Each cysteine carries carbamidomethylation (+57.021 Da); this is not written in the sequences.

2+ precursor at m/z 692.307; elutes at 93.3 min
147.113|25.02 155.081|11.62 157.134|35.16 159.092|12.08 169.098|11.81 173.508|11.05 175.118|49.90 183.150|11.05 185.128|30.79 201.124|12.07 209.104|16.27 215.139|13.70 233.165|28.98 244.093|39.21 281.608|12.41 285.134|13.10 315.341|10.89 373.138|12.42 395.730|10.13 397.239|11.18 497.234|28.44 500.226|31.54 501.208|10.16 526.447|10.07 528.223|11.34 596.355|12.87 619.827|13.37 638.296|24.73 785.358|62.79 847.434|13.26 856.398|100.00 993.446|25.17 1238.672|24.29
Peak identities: 175.118 (y1 +R); 638.296 (y5); 785.358 (y6 +F); 856.398 (y7 +A); 993.446 (y8 +H); 497.234 (y8^2); 244.093 (b3 +AGD); 528.223 (b5 +FH); 500.226 (a5); 209.104 (int(HA)); 285.134 (int(FH))
Best candidate: AGDFHAFYNADR
Match probability: 99%
PTMs: none | Elemental formula: C62H82N18O19 | Share of listed intensity explained: 54% | Cleavages seen: 6 of 11 | Protein: Arginine--tRNA ligase (argS, Q1LS94) | Residues: 546-557 | Organism: Cupriavidus metallidurans | Precursor neutral mass: 1382.599 Da | Specificity: one end was not made by the enzyme | Order not fixed by the main ion series: A1-D3, Y8-D11

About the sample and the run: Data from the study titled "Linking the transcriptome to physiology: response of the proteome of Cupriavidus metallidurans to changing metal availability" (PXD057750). In terms of species, the sample is from Cupriavidus metallidurans CH34. Recorded for this sample: medium: Tris-buffered mineral salt medium with sodium gluconate. Digestion: trypsin. Acquisition: HCD on Orbitrap Exploris 480.